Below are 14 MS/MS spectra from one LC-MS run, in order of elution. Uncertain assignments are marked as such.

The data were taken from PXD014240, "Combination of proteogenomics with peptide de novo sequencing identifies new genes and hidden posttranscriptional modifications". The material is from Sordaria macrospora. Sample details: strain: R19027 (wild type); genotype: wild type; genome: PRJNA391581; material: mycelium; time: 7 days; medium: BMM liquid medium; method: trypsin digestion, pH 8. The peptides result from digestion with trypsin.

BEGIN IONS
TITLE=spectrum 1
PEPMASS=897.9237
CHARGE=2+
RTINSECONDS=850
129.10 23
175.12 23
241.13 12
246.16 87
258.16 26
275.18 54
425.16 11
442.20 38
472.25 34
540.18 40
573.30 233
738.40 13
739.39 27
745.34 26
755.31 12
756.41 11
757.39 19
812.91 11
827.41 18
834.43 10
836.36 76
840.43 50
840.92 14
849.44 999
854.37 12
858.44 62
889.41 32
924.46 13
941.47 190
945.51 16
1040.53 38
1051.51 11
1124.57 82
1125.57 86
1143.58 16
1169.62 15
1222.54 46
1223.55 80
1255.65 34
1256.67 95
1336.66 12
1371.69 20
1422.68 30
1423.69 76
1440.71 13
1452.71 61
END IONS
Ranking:
1) TRS[+79.9663]DSKVPVGDTPEAR [98%]
Precursor neutral mass: 1793.833 Da
What each peak is: y1 (175.12), b2-NH3 (241.13), y2 (246.16), b2 (258.16), b3 (425.16), b4-H3PO4 (442.20), y4 (472.25), b4 (540.18), y5 (573.30), y7 (745.34), b6 (755.31), b7-H3PO4 (756.41), b7-H2O (836.36), b7 (854.37), p-NH3++ (889.41), y9 (941.47), y10 (1040.53), b11-H3PO4 (1124.57), b11-H3PO4 13C (1125.57), b11 (1222.54), y12 (1255.65)

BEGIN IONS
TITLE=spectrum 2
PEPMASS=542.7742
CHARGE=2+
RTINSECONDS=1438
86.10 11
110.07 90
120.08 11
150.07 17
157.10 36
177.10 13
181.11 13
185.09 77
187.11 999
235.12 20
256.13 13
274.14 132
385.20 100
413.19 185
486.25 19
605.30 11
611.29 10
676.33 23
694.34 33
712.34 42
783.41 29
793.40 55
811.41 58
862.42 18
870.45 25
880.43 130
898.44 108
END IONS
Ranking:
1) GFAHPTTVSPA [99%]
Precursor neutral mass: 1083.534 Da
What each peak is: immonium H (110.07), immonium F (120.08), int(SP-CO) (157.10), a2 (177.10), int(SP) (185.09), y2 (187.11), int(HP) (235.12), y3-H2O (256.13), y3 (274.14), a4 (385.20), b4 (413.19), int(PTTVS) (486.25), b6 (611.29), b7 (712.34), a8 (783.41), b8-H2O (793.40), b8 (811.41), a9 (870.45), b9-H2O (880.43), b9 (898.44)

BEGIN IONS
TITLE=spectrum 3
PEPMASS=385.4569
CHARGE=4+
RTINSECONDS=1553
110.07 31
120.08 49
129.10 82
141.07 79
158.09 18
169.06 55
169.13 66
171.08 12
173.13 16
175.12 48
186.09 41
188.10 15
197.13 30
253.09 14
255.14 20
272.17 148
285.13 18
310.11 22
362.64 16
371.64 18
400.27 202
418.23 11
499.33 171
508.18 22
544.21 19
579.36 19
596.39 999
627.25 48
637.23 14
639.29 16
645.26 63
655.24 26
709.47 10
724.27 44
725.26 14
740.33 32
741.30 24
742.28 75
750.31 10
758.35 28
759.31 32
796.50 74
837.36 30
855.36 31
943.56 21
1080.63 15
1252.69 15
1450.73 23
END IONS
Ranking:
1) ANTGDHFSIPVKPR [99%]
Precursor neutral mass: 1537.798 Da
What each peak is: immonium H (110.07), immonium F (120.08), a2 (158.09), b2-NH3 (169.06), int(PV-CO) (169.13), y1 (175.12), b2 (186.09), int(PV) (197.13), int(DH) (253.09), y2-NH3 (255.14), y2 (272.17), int(HF) (285.13), int(GDH) (310.11), y3 (400.27), y11+++ (418.23), y4 (499.33), y5-NH3 (579.36), y5 (596.39), y6 (709.47), y7 (796.50), y9 (1080.63), y11 (1252.69), y13-NH3 (1450.73)

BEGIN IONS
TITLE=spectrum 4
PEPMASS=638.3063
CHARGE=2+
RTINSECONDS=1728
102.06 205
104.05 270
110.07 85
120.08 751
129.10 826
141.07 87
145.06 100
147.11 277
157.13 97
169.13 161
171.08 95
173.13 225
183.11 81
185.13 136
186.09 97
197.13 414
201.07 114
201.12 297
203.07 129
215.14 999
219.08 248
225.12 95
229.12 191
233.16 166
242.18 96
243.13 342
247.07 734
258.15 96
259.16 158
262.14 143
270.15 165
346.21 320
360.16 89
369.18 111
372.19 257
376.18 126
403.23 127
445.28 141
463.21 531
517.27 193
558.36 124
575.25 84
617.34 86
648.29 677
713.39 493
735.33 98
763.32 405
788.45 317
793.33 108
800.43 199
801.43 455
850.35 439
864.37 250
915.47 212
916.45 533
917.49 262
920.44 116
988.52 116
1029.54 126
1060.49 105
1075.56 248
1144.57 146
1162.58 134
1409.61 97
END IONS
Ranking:
1) MDIDSPVNGQAK isolated at M+1 [99%]
Precursor neutral mass: 1274.598 Da (M+1 peak)
What each peak is: immonium M (104.05), y1-H2O (129.10), y1 (147.11), y2-NH3 (201.12), a2 (219.08), b2 (247.07), y3 (346.21), b3 (360.16), y4 (403.23), y5 (517.27), y7 (713.39), y8 (800.43), y8 13C (801.43)

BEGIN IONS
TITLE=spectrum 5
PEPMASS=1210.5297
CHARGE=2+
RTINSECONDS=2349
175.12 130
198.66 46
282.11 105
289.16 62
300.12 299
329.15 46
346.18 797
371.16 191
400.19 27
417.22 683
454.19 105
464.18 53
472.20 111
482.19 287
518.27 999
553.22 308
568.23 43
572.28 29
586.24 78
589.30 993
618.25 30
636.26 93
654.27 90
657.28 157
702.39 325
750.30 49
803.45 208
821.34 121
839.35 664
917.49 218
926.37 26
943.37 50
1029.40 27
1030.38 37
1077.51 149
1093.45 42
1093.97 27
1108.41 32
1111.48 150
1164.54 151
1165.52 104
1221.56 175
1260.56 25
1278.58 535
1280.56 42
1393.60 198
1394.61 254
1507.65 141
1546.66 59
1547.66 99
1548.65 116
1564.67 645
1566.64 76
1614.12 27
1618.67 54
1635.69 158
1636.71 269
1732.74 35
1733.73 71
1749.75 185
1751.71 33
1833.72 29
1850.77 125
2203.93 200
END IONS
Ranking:
1) QAPSN[+0.9840]ATNAGNDGGSC[+57.0215]NTLATAGNR [85%]
Precursor neutral mass: 2419.045 Da
What each peak is: y1 (175.12), int(PSN[+0.9840]-H2O) (282.11), y2 (289.16), int(PSN[+0.9840]) (300.12), y3-NH3 (329.15), y3 (346.18), int(APSN[+0.9840]) (371.16), y4-NH3 (400.19), y4 (417.22), b5-NH3 (482.19), y5 (518.27), b6-NH3 (553.22), y6-NH3 (572.28), int(PSN[+0.9840]ATN) (586.24), y6 (589.30), b7-NH3 (654.27), y7 (702.39), b9-NH3 (839.35), y10 (1077.51), y11 (1164.54), y12 (1221.56), y13 (1278.58), y14 (1393.60), y14 13C (1394.61), y15 (1507.65), y16-H2O (1546.66), y16-NH3 (1547.66), y16 (1564.67), y18-NH3 (1732.74), y18 (1749.75), y23-NH3 (2203.93)

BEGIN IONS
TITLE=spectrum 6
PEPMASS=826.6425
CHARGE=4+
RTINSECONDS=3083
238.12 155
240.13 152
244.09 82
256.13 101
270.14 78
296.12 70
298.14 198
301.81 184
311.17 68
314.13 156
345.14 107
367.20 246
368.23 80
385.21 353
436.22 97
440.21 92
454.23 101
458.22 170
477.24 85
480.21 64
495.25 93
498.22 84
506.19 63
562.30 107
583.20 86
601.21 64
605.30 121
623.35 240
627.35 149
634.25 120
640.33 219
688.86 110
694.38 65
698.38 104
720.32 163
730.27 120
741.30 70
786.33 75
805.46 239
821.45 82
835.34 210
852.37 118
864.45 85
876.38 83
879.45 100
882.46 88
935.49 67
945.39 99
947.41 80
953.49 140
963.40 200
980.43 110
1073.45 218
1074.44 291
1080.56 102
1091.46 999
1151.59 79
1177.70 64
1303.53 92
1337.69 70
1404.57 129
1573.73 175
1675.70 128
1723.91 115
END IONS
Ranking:
1) IGSAEFDDQQPDTTTSSSVASTAKPAAPSAPTPA [90%]
Precursor neutral mass: 3302.541 Da
What each peak is: int(APS-H2O) (238.12), b3-H2O (240.13), int(DQ) (244.09), int(APS) (256.13), y3-H2O (270.14), int(PDT-H2O) (296.12), b4-H2O (311.17), int(PDT) (314.13), int(GSAE) (345.14), y4-H2O (367.20), int(AKPA) (368.23), y4 (385.21), b5-H2O (440.21), b5 (458.22), int(PAAPSA) (495.25), int(FDDQ) (506.19), b6 (605.30), y7 (640.33), b7 (720.32), b8 (835.34), y10 (879.45), b9-H2O (945.39), b9 (963.40), b10-H2O (1073.45), b10-NH3 (1074.44), b10 (1091.46), b12 (1303.53), y15 (1337.69), b13 (1404.57), b16-H2O (1675.70)

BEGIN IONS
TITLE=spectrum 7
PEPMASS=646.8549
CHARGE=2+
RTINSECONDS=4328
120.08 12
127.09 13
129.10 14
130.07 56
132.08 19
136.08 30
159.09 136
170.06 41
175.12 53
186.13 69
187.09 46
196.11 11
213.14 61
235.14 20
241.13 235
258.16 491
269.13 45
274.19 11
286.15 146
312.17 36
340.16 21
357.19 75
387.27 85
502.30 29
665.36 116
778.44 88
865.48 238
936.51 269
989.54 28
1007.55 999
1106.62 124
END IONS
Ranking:
1) WVAASLYDIVR [99%]
Precursor neutral mass: 1291.695 Da
What each peak is: immonium Y (136.08), immonium W (159.09), y1 (175.12), a2 (258.16), y2 (274.19), b2 (286.15), b3 (357.19), y3 (387.27), y4 (502.30), y5 (665.36), y6 (778.44), y7 (865.48), y8 (936.51), y9-H2O (989.54), y9 (1007.55), y10 (1106.62)

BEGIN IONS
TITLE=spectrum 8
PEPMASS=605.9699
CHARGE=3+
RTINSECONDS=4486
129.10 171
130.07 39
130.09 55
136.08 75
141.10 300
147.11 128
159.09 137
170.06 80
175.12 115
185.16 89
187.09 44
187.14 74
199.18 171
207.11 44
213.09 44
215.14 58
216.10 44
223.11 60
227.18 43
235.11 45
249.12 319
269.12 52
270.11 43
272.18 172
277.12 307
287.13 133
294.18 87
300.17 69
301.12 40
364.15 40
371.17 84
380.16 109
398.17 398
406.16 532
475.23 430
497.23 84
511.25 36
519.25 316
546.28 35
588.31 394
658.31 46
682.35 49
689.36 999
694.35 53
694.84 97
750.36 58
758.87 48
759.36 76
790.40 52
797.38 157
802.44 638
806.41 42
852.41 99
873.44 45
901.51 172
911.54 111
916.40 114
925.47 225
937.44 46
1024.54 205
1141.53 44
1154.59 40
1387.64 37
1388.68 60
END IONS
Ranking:
1) IWESFEVKDW[+31.9898]GLFK [85%]
Precursor neutral mass: 1814.888 Da
What each peak is: y1-H2O (129.10), y1-NH3 (130.09), y1 (147.11), immonium W (159.09), a2 (272.18), y2 (294.18), b2 (300.17), y5 (682.35), y11++ (694.35), y12-NH3++ (750.36), y12++ (758.87), y6 (797.38), y7 (925.47), y8 (1024.54)

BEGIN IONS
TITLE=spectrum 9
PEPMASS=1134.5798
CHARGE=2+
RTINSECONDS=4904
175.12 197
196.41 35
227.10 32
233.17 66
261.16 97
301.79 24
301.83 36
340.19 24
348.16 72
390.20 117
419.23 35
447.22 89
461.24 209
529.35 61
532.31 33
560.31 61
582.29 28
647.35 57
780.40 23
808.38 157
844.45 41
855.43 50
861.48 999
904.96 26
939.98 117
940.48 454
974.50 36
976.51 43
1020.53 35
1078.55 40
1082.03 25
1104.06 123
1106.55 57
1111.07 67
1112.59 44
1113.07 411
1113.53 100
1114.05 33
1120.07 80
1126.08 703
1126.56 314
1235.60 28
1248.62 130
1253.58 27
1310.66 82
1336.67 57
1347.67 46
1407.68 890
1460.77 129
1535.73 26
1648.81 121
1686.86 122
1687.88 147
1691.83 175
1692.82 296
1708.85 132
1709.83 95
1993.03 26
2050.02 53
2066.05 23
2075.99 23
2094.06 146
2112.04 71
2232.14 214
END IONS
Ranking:
1) IFEAVPELVGGSADLTGSNLTR and a sodium ion in place of a proton (+21.982 Da), position not fixed by the fragments [90%]
Precursor neutral mass: 2267.145 Da
What each peak is: y1 (175.12), a2 (233.17), b2 (261.16), int(FEA) (348.16), b3 (390.20), int(FEAV) (447.22), b4 (461.24), a5 (532.31), b5 (560.31), y6 (647.35), a7 (780.40), b7 (808.38), y8-NH3 (844.45), y8 (861.48), y19++ (939.98), y9 (976.51), b9 (1020.53), y13 (1248.62), b14 (1407.68), y15 (1460.77), y17-NH3 (1691.83), y17 (1708.85)

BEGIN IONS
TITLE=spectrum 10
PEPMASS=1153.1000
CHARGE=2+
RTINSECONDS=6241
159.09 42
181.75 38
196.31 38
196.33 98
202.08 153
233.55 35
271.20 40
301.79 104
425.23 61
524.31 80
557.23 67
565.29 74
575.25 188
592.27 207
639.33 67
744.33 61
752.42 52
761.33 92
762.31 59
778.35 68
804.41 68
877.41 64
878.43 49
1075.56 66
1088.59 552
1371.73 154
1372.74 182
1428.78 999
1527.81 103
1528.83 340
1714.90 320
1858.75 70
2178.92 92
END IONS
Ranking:
1) SNFSGVWVGPSVPVEVVDLW[+3.9949]K [40%]
Precursor neutral mass: 2304.185 Da
What each peak is: immonium W (159.09), b2 (202.08), int(VPVE) (425.23), int(PVEVV) (524.31), y4 (565.29), b6-NH3 (575.25), b6 (592.27), int(PVEVVD) (639.33), b7-NH3 (761.33), b7 (778.35), b8 (877.41), y9 (1088.59), y12 (1371.73), y12 13C (1372.74), y13 (1428.78), y14 (1527.81)

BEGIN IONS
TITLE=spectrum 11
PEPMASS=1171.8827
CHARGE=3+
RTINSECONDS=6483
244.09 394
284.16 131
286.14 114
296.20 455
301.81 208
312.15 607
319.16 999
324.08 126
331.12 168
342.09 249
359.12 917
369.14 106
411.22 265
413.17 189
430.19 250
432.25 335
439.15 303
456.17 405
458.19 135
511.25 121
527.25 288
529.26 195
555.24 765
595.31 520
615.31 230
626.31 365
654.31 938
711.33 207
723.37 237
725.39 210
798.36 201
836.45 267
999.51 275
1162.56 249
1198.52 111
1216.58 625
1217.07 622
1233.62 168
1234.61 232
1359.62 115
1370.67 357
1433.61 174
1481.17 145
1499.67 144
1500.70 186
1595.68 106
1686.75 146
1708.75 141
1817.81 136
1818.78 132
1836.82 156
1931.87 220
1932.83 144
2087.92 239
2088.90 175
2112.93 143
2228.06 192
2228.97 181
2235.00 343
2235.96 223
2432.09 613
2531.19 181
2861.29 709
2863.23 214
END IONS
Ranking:
1) DQDPVVGSGEVPVFGVDMWEHAYYLQYLN[+0.9840]GK [95%]
Precursor neutral mass: 3512.626 Da
What each peak is: b2 (244.09), int(GEV) (286.14), int(PVV) (296.20), int(DPV) (312.15), y3 (319.16), a3 (331.12), b3-NH3 (342.09), b3 (359.12), int(DPVV) (411.22), y4 (432.25), b4-NH3 (439.15), b4 (456.17), a5 (527.25), b5 (555.24), y5 (595.31), int(PVFGVD) (615.31), a6 (626.31), b6 (654.31), b7 (711.33), y6 (723.37), b8 (798.36), y7 (836.45), y8 (999.51), y9 (1162.56), y10-NH3 (1216.58), y10 (1233.62), y11 (1370.67), y15 (1931.87), y17 (2087.92), y18 (2235.00)

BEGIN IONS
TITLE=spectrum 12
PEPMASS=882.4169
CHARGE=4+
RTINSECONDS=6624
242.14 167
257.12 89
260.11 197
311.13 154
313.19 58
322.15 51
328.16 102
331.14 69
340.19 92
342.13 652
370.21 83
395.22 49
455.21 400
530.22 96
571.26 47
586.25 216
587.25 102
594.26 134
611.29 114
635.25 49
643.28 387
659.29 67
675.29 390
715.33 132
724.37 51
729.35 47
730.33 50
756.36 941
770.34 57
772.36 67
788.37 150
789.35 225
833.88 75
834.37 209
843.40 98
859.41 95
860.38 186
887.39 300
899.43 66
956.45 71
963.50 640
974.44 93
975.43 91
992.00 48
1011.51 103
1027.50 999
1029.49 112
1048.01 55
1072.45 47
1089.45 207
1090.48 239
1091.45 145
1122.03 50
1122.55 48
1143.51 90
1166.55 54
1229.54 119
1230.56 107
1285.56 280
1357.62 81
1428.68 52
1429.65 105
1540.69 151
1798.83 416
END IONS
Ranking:
1) DPEIMGIMSDPVMQAILQQAQSDPAALSEHM[+15.9949]R isolated at M+1 [40%]
2) DPEIMGIMSDPVMQAILQQAQ[+0.9840]SDPAALSEHM[+15.9949]R [25%]
3) DPEIMGIMSDPVMQAILQ[+0.9840]QAQSDPAALSEHM[+15.9949]R [5%]
4) DPEIMGIMSDPVMQAILQQ[+0.9840]AQSDPAALSEHM[+15.9949]R [5%]
Precursor neutral mass: 3525.638 Da (M+1 peak)
What each peak is (best match): int(QQ) (257.12), int(MQ) (260.11), int(QAI) (313.19), y2 (322.15), int(MQA) (331.14), int(PEI) (340.19), b3 (342.13), int(LQQ) (370.21), y3-CH4SO (395.22), b4 (455.21), b5 (586.25), y5-CH4SO (611.29), b6 (643.28), y5 (675.29), b7 (756.36), y14-NH3++ (770.34), y6 (788.37), y15-H2O++ (833.88), y15-NH3++ (834.37), y7 (859.41), b8 (887.39), y16++ (899.43), y9-CH4SO (963.50), b9 (974.44), y9 (1027.50), b10 (1089.45), y11 (1229.54), y12 (1357.62)

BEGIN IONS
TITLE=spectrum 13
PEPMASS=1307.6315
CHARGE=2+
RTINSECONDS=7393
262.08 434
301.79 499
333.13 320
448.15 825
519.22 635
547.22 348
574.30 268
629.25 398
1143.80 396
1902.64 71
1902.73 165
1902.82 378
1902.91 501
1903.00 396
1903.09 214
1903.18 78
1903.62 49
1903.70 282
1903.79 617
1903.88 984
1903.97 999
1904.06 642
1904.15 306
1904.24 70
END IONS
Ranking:
1) NM[+15.9949]ADVYPSLSEMAATALAALEEATK isolated at M+1 [40%]
Precursor neutral mass: 2613.248 Da (M+1 peak)
What each peak is: b3 (333.13), b4 (448.15), b5 (547.22), y19 (1903.97)

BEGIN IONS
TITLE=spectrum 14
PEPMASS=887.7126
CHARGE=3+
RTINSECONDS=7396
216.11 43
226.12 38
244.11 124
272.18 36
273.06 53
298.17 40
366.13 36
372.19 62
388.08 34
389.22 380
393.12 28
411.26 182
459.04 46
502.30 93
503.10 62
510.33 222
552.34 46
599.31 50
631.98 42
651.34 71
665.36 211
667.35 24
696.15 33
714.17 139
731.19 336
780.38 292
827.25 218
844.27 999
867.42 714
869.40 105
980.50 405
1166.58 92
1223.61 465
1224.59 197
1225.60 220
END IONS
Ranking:
1) C[+39.9949]EDDNNLC[+57.0215]YSALGWISDYLNQK [75%]
Precursor neutral mass: 2660.116 Da
What each peak is: int(GW) (244.11), b2 (273.06), int(SDY) (366.13), y3-NH3 (372.19), b3 (388.08), y3 (389.22), y4 (502.30), b4 (503.10), y5 (665.36), b6-NH3 (714.17), b6 (731.19), y6 (780.38), b7-NH3 (827.25), b7 (844.27), y7 (867.42), y8 (980.50), y9 (1166.58), y10 (1223.61)